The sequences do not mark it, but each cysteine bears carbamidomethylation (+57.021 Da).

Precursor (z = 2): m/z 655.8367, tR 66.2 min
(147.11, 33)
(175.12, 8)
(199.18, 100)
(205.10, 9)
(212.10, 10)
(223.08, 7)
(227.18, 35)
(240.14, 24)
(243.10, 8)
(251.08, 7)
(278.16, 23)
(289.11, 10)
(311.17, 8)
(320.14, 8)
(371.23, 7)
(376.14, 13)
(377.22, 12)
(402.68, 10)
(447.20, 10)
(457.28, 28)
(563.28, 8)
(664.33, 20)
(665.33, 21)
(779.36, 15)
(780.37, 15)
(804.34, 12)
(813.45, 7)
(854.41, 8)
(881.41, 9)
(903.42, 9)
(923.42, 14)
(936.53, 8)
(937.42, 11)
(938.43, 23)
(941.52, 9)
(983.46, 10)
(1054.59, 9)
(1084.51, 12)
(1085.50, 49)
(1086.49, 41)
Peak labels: 175.12 y1 +R, 377.22 y3 +TT, 563.28 y5 +AD, 664.33 y6 +T, 779.36 y7 +N(deam), 227.18 b2 +II, 199.18 a2
Candidates:
1) IIFGTN(deam)TADTTR 0.99
Modified residues: deamidation on N6 | Cleavages seen: 6 of 11 | From protein: Low molecular mass lipoprotein PBMHPC-21 (P09337) | Taxon: Bombyx mori | Observed mass: 1309.659 Da

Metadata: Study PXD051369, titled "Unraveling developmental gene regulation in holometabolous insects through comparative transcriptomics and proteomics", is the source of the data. This one is from Bombyx mori. Sample conditions: material: whole animal; time: egg, freshly laid (white); stage: egg. Enzyme used for proteolysis: trypsin. The mass spectrometer used was Orbitrap Exploris 480, with HCD as the fragmentation method.